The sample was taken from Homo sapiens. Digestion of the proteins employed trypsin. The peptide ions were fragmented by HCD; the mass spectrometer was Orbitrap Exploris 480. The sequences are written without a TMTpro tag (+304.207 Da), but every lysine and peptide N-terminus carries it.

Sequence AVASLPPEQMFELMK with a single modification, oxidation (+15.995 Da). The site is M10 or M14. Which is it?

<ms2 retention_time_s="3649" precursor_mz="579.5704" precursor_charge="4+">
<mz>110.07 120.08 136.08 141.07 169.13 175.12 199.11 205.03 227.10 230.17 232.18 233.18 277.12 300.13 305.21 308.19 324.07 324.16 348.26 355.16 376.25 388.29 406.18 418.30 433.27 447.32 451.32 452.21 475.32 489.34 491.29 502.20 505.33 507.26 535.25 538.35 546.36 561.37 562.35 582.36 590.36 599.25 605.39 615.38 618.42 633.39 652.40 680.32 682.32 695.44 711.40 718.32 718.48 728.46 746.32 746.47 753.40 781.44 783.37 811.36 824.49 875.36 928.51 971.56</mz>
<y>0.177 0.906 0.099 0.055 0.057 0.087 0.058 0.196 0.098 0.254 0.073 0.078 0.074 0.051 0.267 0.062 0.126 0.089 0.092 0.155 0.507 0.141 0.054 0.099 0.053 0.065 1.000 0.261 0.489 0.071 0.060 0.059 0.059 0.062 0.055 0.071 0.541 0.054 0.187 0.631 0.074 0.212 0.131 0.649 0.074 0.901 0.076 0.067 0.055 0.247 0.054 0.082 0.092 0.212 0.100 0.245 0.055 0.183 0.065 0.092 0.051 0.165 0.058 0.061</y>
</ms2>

Take y2 at 582.36, y3 at 695.44 and y5 at 971.56: this evidence fits M10 and not M14. The peptide is AVASLPPEQM[Oxidation]FELMK; the site is M10.

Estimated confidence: 99%
Peak annotations: 451.32 y1, 120.08 immonium F, 633.39 b4, 615.38 b4-H2O, 582.36 y2, 546.36 b3, 376.25 b1, 475.32 b2, 305.21 cleaved tag, 452.21 int PPEQ, 695.44 y3, 746.47 b5, 599.25 int PPEQM[Oxidation], 728.46 b5-H2O, 355.16 int PEQ, 605.39 a4, 746.32 int PPEQM[Oxidation]F, 227.10 int PE, 718.48 a5, 348.26 a1, 324.16 int PPE, 277.12 int FE, 447.32 a2, 971.56 y5, 502.20 int PEQM[Oxidation], 199.11 int PE-CO, 824.49 y4